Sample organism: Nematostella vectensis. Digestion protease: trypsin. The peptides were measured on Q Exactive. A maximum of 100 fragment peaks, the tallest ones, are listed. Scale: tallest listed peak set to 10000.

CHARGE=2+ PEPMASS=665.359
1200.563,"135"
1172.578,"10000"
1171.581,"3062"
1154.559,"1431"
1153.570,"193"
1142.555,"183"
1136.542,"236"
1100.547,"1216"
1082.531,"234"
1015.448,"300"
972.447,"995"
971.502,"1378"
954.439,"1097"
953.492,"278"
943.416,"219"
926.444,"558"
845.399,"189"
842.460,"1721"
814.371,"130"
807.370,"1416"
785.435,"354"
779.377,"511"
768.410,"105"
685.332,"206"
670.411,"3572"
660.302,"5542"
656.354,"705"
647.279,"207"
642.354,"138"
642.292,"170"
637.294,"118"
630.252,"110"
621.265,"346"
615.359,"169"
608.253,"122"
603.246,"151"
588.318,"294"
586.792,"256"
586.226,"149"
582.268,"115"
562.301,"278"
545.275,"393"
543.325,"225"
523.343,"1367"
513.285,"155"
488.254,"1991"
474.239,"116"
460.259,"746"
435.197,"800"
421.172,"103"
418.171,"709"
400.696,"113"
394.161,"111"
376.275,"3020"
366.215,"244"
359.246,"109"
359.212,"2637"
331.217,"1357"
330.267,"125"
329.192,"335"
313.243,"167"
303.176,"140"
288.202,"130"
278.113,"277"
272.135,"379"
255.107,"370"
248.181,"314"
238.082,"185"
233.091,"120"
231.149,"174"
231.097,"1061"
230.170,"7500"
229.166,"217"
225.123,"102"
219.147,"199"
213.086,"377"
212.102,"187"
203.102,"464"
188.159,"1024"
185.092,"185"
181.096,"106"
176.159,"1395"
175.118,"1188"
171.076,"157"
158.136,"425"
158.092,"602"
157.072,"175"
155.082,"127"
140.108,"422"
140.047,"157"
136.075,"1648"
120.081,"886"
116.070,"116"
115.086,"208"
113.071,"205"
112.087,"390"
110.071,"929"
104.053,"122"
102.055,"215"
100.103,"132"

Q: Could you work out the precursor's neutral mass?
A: Evaluating 2 × (m/z − 1.00728) gives 1328.703 Da.

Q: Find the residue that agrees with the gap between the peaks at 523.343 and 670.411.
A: Gap: 147.068 | Match: phenylalanine (F) | Residue mass: 147.068

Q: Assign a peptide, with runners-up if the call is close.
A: {"(tmt)-EEGDFFK(tmt)": 0.99}

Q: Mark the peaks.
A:
ion	m/z
imm. E	102.055
imm. F	120.081
tag ion	230.170
a1	331.217
b1	359.212
y1-NH3	359.246
y1	376.275
a2	460.259
b2	488.254
y2	523.343
b3	545.275
b4-H2O	642.292
parent-H2O++	656.354
b4	660.302
y3	670.411
y4-NH3	768.410
a5	779.377
y4	785.435
b5	807.370
y5	842.460
a6	926.444
y6-H2O	953.492
b6	954.439
y6	971.502